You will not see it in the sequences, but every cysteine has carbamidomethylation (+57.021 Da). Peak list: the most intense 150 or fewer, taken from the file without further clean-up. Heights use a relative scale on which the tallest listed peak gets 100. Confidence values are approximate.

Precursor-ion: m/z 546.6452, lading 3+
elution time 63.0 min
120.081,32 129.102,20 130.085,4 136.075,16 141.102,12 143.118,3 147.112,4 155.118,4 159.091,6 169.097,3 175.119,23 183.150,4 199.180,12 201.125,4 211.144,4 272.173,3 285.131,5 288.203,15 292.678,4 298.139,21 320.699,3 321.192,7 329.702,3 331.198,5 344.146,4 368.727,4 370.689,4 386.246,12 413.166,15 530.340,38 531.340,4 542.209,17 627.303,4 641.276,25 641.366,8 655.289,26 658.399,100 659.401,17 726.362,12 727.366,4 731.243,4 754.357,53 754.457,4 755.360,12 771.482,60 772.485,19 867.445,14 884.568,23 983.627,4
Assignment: LPAEDEVLLQK[+114.0429]LR
Chance of being right: 99%
Chemical formula: C72H124N20O23 | Precursor mass error: -0.6 ppm | Bond coverage: 8 of 12 | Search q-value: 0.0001 | Protein match: Serine/threonine-protein phosphatase 2A regulatory subunit B'' subunit gamma (Ppp2r3c, Q9JK24) | Location: 63-75 | Taxon: Mus musculus | Residues the ladder does not order: L1-P2, A3-E6
Matched peaks: y1 = 175.119 | y2 = 288.203 | y3 = 530.340 | y4 = 658.399 | y4 2+ = 329.702 | y5 = 771.482 | y5 2+ = 386.246 | y6 = 884.568 | y7 = 983.627 | b2 = 211.144 | b6 = 655.289 | b7 = 754.357 | b8 = 867.445 | y4-NH3 = 641.366 | y4-NH3 2+ = 321.192 | y5-NH3 = 754.457 | a2 = 183.150 | a7 = 726.362 | int(PA-CO) = 141.102 | int(PA) = 169.097 | int(PAE) = 298.139 | int(DEV) = 344.146 | int(PAED) = 413.166 | int(PAEDE) = 542.209 | int(PAEDEV) = 641.276 | y3 isotope = 531.340 | y4 isotope = 659.401 | a7 isotope = 727.366 | b7 isotope = 755.360 | y5 isotope = 772.485

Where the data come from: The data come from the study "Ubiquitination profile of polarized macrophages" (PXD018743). The sample was sourced from Mus musculus. Cleavage enzyme: trypsin. MS/MS on Q Exactive, fragmentation by HCD.